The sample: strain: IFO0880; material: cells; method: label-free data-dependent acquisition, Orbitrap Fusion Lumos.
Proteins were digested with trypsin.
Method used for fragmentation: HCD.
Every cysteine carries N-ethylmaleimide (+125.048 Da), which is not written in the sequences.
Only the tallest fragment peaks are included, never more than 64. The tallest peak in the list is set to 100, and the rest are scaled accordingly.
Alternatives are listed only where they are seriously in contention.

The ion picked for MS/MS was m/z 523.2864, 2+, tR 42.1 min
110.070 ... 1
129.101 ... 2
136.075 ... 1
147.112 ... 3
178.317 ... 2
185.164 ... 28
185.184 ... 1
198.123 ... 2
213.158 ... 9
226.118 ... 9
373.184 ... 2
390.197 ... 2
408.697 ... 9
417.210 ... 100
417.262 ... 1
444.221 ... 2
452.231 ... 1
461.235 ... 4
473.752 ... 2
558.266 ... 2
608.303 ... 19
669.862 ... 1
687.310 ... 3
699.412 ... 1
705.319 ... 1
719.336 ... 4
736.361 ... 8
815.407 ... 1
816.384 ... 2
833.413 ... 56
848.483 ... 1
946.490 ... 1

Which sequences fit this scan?
VLPQFANEK - 0.99

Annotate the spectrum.
- 147.112: y1
- 390.197: y3
- 461.235: y4
- 608.303: y5
- 736.361: y6
- 833.413: y7
- 417.210: y7 2+
- 946.490: y8
- 473.752: y8 2+
- 213.158: b2
- 129.101: y1-H2O
- 719.336: y6-NH3
- 815.407: y7-H2O
- 816.384: y7-NH3
- 408.697: y7-NH3 2+
- 185.164: a2
- 198.123: internal-PQ-CO
- 226.118: internal-PQ
- 373.184: internal-PQF
- 444.221: internal-PQFA
- 558.266: internal-PQFAN
- 687.310: internal-PQFANE

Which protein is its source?
6-phosphogluconate dehydrogenase, decarboxylating (AAT19DRAFT_15167, A0A2T0A6H7, Rhodotorula toruloides), residues 458 to 466 (shared; other genes: 1).